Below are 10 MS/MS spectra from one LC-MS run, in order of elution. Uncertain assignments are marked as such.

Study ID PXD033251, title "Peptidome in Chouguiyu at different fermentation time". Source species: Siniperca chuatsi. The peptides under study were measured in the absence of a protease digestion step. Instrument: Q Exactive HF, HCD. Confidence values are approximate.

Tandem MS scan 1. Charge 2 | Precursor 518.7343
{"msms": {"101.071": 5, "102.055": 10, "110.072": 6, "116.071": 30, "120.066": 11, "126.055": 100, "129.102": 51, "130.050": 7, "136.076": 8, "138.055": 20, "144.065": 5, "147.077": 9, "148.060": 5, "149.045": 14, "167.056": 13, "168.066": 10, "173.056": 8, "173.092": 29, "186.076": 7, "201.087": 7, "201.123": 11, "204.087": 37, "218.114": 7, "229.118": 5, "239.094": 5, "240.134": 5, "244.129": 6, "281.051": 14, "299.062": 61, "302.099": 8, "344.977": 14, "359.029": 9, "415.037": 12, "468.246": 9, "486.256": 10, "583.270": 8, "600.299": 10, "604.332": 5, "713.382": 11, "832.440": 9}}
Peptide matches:
  KQEYDEAGP - fairly high
Share of listed intensity explained: 15%
Cleavages seen: 3 of 8
Order not fixed by the main ion series: K1-E6
Explained peaks: immonium Q (101.071); immonium E (102.055); y1 (116.071); immonium Y (136.076); y2 (173.092); b2-NH3 (240.134); y3 (244.129)

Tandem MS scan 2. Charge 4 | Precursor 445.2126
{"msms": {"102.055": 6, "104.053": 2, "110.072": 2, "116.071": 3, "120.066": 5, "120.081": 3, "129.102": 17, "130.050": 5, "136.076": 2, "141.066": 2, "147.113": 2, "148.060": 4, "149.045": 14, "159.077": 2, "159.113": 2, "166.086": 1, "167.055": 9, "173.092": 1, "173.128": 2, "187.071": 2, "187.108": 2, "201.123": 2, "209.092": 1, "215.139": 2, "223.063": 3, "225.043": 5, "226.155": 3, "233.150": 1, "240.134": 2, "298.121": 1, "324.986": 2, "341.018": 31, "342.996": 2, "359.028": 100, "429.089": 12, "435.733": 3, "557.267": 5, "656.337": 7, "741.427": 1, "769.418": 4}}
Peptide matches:
  GEVDRKLAEKDEEME - low
Explained peaks: immonium E (102.055); immonium M (104.053); y1-H2O (130.050); y1 (148.060); a2 (159.077); b2 (187.071); b5 (557.267)

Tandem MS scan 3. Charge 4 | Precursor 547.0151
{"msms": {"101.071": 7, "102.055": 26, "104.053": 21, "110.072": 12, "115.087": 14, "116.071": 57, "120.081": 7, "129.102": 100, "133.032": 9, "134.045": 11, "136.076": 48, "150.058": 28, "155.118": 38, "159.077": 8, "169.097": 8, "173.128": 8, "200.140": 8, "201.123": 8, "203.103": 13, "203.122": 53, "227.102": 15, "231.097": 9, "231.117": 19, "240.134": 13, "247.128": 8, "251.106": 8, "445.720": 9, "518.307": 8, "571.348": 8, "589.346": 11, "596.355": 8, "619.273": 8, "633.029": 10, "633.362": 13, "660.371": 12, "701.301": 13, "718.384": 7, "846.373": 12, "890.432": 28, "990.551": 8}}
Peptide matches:
  VMVGMGQKDSYVGDEAQSKR - fairly high
Share of listed intensity explained: 35%
Cleavages seen: 5 of 19
Order not fixed by the main ion series: V1-M2, V3-V12, G13-D14, Q17-R20
Explained peaks: immonium Q (101.071); immonium E (102.055); immonium M (104.053); immonium Y (136.076); a2 (203.122); b2 (231.117); y6^3+ (240.134); y8^2+ (445.720); y4 (518.307); y5 (589.346); y6 (718.384); y8 (890.432)

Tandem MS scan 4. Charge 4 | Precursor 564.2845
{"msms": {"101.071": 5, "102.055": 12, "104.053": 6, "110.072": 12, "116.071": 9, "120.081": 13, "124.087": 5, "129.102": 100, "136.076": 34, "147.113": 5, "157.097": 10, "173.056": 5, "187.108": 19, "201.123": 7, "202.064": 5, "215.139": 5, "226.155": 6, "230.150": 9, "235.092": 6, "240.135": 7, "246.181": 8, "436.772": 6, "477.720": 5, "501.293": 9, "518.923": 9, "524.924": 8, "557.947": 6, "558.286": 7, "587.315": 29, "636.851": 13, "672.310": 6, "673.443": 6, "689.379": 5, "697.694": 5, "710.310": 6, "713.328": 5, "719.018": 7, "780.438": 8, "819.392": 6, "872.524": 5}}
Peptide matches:
  VGM[Oxidation]GQKDSYVGDEAQSKRGIL - fairly high
Share of listed intensity explained: 58%
Cleavages seen: 7 of 20
Order not fixed by the main ion series: M3-Y9, G11-D12, A14-Q15, S16-L21
Explained peaks: immonium Q (101.071); immonium E (102.055); immonium M (104.053); a2 (129.102); immonium Y (136.076); b2 (157.097); internal GD (173.056); b3-CH4SO (240.135); y8^2+ (436.772); y9^2+ (501.293); y11^2+ (587.315); y12^2+ (636.851); y6 (673.443); y20^3+ (719.018); y8 (872.524)

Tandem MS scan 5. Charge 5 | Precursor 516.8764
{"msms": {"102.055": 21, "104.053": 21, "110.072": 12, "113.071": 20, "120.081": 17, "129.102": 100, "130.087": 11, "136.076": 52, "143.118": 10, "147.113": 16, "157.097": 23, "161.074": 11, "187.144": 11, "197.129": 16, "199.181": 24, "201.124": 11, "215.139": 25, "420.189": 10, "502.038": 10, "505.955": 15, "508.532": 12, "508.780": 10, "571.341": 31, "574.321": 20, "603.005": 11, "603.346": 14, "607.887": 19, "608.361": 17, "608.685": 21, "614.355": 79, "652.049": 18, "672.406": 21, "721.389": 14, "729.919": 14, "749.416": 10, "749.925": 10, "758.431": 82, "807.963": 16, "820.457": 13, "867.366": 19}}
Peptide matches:
  VGMGQKDSYVGDEAQSKRGILTLK - fairly high
Share of listed intensity explained: 52%
Cleavages seen: 7 of 23
Order not fixed by the main ion series: V1-G2, M3-Y9, A14-L23
Explained peaks: immonium E (102.055); immonium M (104.053); a2 (129.102); y1-NH3 (130.087); immonium Y (136.076); y1 (147.113); b2 (157.097); internal LT-CO (187.144); internal LT-H2O (197.129); internal LT (215.139); y14^3+ (505.955); y11^2+ (607.887); y12^2+ (672.406); y13^2+ (729.919); y14^2+ (758.431); y15^2+ (807.963)

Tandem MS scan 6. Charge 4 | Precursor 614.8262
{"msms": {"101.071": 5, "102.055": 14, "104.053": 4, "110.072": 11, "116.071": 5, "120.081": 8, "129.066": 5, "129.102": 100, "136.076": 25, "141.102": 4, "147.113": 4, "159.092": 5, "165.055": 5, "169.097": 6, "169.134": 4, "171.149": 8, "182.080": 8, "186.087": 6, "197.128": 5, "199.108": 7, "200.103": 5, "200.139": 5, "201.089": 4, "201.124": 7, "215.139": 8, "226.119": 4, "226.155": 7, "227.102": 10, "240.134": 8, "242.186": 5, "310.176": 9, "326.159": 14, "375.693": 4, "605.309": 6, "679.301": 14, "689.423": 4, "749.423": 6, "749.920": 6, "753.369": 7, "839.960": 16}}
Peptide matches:
  GQKDSYVGDEAQSKRGILTLKY - fairly high
Share of listed intensity explained: 26%
Cleavages seen: 6 of 21
Order not fixed by the main ion series: G1-Q2, K3-Y6, G8-E10, A11-L20
Explained peaks: immonium Q (101.071); immonium E (102.055); immonium Y (136.076); y1 (182.080); b2 (186.087); y2 (310.176); b6 (679.301); y12^2+ (689.423); y15^2+ (839.960)

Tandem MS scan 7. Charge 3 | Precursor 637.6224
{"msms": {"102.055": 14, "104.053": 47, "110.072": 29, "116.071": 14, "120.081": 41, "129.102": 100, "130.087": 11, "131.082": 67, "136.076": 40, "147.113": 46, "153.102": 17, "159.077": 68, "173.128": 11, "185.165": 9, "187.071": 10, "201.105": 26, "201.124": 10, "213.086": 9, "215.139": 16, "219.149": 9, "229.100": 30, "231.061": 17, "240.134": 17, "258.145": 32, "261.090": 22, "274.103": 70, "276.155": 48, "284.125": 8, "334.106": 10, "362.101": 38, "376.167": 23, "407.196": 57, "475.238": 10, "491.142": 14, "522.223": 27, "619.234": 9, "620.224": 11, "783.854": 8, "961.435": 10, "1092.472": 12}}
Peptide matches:
  SADAPMFVMGVNHEKYD - fairly high
Share of listed intensity explained: 58%
Cleavages seen: 5 of 16
Order not fixed by the main ion series: S1-A2, P5-V8, G10-D17
Explained peaks: immonium E (102.055); immonium M (104.053); immonium H (110.072); immonium F (120.081); a2 (131.082); immonium Y (136.076); b2 (159.077); internal AD (187.071); internal PM-CO (201.105); internal PM (229.100); internal EK-H2O (240.134); internal EK (258.145); b3 (274.103); internal DAP (284.125); internal PMF (376.167); y3-H2O (407.196); internal PMFV (475.238); y13^2+ (783.854); y8 (961.435); y9 (1092.472)

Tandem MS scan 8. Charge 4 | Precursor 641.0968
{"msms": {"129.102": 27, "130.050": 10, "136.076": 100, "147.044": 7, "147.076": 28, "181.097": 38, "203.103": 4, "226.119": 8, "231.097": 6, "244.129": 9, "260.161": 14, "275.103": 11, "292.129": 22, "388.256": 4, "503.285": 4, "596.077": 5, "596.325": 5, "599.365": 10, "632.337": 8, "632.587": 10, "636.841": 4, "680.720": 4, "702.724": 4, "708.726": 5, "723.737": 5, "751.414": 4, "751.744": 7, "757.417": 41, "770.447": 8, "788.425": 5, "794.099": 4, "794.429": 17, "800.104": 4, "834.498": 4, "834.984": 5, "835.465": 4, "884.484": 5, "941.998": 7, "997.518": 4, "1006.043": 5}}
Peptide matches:
  YQTEEDKKNVVRLQDLVDKLQ - high
Share of listed intensity explained: 62%
Cleavages seen: 11 of 20
Order not fixed by the main ion series: E5-D6, N9-V17
Explained peaks: y1-NH3 (130.050); immonium Y (136.076); y1 (147.076); internal TE-CO (203.103); internal TE (231.097); internal DK (244.129); y2 (260.161); b2-NH3 (275.103); b2 (292.129); y3 (388.256); y4 (503.285); y15^3+ (599.365); parent-NH3^4+ (636.841); y17^3+ (680.720); y18^3+ (723.737); y19^3+ (757.417); y13^2+ (770.447); y20^3+ (800.104); y14^2+ (834.498)

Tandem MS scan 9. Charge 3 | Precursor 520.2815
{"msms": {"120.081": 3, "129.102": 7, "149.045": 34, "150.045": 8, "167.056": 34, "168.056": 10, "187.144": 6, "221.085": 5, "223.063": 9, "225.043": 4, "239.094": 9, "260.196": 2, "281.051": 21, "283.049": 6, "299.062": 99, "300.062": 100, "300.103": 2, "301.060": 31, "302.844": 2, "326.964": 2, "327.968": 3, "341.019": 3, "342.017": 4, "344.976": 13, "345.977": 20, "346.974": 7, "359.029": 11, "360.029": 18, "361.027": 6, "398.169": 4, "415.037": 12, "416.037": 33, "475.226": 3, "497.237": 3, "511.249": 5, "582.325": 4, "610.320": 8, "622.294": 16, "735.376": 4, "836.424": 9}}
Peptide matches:
  LPDGQVITIGNERF - fairly high
Share of listed intensity explained: 9%
Cleavages seen: 5 of 13
Order not fixed by the main ion series: L1-Q5, G10-F14
Explained peaks: immonium F (120.081); b5 (511.249); a6 (582.325); b6 (610.320); y5 (622.294); y6 (735.376); y7 (836.424)

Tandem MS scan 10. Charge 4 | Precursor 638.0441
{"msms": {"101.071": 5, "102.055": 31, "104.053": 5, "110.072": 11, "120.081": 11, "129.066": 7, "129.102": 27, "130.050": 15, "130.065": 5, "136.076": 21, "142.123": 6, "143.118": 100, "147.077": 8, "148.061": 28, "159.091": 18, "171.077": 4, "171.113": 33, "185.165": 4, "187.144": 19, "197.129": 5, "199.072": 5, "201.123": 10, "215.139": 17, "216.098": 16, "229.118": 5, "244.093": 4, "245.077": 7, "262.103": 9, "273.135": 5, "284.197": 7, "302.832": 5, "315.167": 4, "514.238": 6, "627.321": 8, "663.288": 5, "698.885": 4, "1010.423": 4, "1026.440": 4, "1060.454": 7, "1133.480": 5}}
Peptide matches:
  GIITNWDDMEKIWHHTFYNE - fairly high
Share of listed intensity explained: 72%
Cleavages seen: 5 of 19
Order not fixed by the main ion series: G1-I2, T4-I12, W13-Y18
Explained peaks: immonium E (102.055); immonium M (104.053); immonium H (110.072); immonium F (120.081); y1-H2O (130.050); immonium Y (136.076); a2 (143.118); y1 (148.061); immonium W (159.091); b2 (171.113); internal IT-CO (187.144); internal IT-H2O (197.129); internal IT (215.139); internal TN (216.098); y2-H2O (244.093); y2-NH3 (245.077); y2 (262.103); b3 (284.197); y8 (1133.480)